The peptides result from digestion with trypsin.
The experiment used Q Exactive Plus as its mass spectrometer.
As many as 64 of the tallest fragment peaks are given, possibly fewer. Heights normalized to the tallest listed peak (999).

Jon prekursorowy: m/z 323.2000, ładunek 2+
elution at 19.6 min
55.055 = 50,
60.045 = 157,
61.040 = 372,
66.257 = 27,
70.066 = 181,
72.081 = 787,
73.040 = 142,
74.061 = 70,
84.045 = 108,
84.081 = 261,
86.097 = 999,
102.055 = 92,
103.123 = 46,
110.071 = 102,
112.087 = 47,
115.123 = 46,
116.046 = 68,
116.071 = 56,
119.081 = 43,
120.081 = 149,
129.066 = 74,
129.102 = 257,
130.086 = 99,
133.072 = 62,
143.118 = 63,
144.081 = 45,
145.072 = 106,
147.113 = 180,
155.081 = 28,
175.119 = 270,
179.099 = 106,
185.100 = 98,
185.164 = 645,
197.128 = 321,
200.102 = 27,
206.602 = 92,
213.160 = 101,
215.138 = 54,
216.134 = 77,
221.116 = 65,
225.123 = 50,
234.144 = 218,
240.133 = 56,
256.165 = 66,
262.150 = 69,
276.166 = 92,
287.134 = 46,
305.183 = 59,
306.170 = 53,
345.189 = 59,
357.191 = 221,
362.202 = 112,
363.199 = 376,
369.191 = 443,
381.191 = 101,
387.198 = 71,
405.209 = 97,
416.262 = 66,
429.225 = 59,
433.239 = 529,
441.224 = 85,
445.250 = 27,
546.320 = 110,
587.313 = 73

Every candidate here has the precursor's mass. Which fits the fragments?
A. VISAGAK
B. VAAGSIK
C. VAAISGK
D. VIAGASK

The answer is D. Match counts for b and y ions: 4 for A, 2 for B, 2 for C and 7 for D.

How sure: 99%
Identified fragments: S immonium 60.045, V immonium 72.081, K-NH3 immonium 84.081, L/I immonium 86.097, int AG 129.066, y1-H2O 129.102, y1-NH3 130.086, y1 147.113, a2 185.164, int AGA 200.102, b2 213.160, y2-H2O 216.134, y2 234.144, int AGAS 287.134, y3 305.183, y4 362.202, y5 433.239, y6 546.320